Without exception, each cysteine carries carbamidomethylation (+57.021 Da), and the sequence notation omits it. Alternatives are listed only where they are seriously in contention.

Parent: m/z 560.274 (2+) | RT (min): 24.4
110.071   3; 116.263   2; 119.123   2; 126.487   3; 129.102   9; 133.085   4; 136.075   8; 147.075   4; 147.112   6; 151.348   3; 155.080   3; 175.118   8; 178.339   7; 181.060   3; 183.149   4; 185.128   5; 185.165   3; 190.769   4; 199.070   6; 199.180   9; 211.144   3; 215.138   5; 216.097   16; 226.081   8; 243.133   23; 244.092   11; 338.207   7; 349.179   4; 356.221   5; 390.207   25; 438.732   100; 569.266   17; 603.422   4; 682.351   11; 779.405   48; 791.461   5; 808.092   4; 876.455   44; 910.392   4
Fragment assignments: 175.118 -> y1 +R; 349.179 -> y3 +SS; 569.266 -> y5 +GY; 682.351 -> y6 +L; 779.405 -> y7 +P; 390.207 -> y7^2; 876.455 -> y8 +P; 438.732 -> y8^2; 244.092 -> b2 +NE; 226.081 -> b2-H2O; 216.097 -> a2; 183.149 -> internal-PL-CO; 211.144 -> internal-PL; 136.075 -> imm(Y)
Match: NEPPLGYSSR
Confidence in the match: secure
Not ruled out: none in contention
Monoisotopic mass: 1118.5356 Da
Share of listed intensity explained: 70%
Cleavages seen: 6 of 9
Observed mass: 1118.533 Da

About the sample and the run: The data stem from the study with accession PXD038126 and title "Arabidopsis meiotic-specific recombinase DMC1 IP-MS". The sample analysed here came from Arabidopsis thaliana. Anti-FLAG immunoprecipitation; reduction with DTT, acrylamide alkylation, FASP trypsin digestion; nanoLC (EASY-nLC 1200, C18) coupled to Orbitrap Fusion Lumos, HCD data-dependent MS/MS; Proteome Discoverer/Mascot search with lysine ubiquitination. Proteolytic enzyme: trypsin. For these measurements the instrument was Orbitrap Fusion Lumos and fragmentation was done by HCD.